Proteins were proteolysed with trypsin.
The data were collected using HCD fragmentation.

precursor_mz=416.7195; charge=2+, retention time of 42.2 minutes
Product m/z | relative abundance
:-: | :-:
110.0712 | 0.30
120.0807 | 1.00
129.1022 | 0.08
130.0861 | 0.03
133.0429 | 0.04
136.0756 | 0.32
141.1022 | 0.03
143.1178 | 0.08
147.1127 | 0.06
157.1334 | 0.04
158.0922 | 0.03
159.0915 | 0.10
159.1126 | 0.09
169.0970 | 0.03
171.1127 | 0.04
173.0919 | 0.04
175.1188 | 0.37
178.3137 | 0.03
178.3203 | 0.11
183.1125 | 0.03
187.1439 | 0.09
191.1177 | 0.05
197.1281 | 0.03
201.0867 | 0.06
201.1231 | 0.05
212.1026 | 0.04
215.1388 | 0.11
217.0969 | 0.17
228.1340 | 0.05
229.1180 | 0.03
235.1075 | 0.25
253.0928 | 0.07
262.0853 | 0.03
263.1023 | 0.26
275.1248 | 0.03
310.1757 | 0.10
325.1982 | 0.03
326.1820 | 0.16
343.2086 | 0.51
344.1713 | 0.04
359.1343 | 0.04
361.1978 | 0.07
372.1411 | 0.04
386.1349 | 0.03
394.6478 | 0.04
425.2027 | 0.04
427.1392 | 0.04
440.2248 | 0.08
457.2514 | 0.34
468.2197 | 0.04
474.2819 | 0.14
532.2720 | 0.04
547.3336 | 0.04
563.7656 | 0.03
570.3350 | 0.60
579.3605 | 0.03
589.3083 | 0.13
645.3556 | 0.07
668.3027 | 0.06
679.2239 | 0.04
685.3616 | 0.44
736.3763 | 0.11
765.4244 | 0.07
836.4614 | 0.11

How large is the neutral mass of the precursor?
Mass (neutral) 831.424 Da, computed as (m/z − 1.00728) × 2.

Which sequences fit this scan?
- FDLNPAR 99%

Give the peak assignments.
  120.08 immonium F
  570.34 y5
  343.21 y3
  685.36 y6
  175.12 y1
  457.25 y4
  263.10 b2
  235.11 a2
  326.18 y3-17
  440.22 y4-17
  228.13 internal LN
  201.12 internal DL-28
  212.10 internal NP
  158.09 y1-17
  229.12 internal DL
  325.20 y3-18
  169.10 internal PA
  141.10 internal PA-28

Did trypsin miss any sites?
No site was missed.

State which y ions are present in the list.
y1, y3, y4, y5 and y6.

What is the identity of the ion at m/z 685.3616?
Peak m/z 685.3616 -> y6: the last 6 residues (DLNPAR), charge 1+.

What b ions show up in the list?
b2.